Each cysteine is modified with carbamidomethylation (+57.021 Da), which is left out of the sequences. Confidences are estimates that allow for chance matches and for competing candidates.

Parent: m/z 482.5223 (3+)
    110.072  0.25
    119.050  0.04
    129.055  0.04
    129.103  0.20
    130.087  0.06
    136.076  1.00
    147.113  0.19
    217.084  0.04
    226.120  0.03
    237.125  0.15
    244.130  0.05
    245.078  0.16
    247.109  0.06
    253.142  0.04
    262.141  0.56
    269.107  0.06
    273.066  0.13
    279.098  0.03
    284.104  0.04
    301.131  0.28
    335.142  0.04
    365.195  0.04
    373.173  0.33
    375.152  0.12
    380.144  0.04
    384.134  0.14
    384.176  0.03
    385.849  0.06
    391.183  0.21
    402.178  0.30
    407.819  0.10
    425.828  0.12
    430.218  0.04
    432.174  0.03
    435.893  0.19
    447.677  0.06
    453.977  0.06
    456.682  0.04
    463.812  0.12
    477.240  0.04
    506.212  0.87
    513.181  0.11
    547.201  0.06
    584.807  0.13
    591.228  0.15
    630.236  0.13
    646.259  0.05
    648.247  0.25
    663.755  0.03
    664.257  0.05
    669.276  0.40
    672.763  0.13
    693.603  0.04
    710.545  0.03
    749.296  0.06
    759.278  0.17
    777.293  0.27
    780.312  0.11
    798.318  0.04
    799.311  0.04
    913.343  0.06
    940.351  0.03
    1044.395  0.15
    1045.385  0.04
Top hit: TYHMDEYDEDK - confident, 99%
Mods: none; Elemental formula: C61H84N14O25S; Bond coverage: 10 of 10; Protein's organism: Homo sapiens; Residues the ladder does not order: none
Explained peaks:
imm(Y): 136.076
y4: 506.212
y2: 262.141
y5: 669.276
y3-H2O: 373.173
b3: 402.178
internal YH: 301.131
b6: 777.293
b5: 648.247
imm(H): 110.072
y3: 391.183
y1-H2O: 129.103
y1: 147.113
b6-H2O: 759.278
internal DE: 245.078
a2: 237.125
y9++: 591.228
y8: 1044.395
internal HMD: 384.134
y10++: 672.763
b5-H2O: 630.236
internal HMDE: 513.181
y6-H2O: 780.312
b2-H2O: 247.109
a6: 749.296
y1-NH3: 130.087
internal YHMD: 547.201
y7: 913.343
internal HM: 269.107
y10-H2O++ 13C: 664.257
y2-H2O: 244.130
y6: 798.318
y5++: 335.142
b6-H2O++: 380.144
internal DE-CO: 217.084
internal YHM: 432.174
internal YD: 279.098
y10-H2O++: 663.755
b7: 940.351

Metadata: Origin (species): Homo sapiens. Protease for the digest: trypsin. The data were collected using HCD fragmentation.